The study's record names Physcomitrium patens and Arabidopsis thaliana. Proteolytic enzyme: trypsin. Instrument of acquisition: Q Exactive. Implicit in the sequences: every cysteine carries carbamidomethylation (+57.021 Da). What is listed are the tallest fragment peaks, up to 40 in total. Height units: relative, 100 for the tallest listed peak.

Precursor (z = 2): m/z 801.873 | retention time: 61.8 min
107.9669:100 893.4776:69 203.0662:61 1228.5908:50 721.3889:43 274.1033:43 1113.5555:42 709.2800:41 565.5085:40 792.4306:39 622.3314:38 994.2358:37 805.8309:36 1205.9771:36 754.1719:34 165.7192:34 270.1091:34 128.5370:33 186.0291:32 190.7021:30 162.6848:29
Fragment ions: {"b2": 203.0662, "b3": 274.1033, "y5": 622.3314, "y6": 721.3889, "y7": 792.4306, "y8": 893.4776, "y10": 1113.5555, "y11": 1228.5908}
Best candidate: SDATDGYTAVQVGYR (confidence 99%)
Calculated mass: 1601.7322 Da
Intensity explained: 43%
Protein: Large ribosomal subunit protein uL3c (LOC112293294, A0A2K1J6M7)
Position in protein: 127-141
Organism: Physcomitrium patens
Precursor neutral mass: 1601.731 Da
Stretches of unproven order: S1-D2, G6-Y7, Q11-R15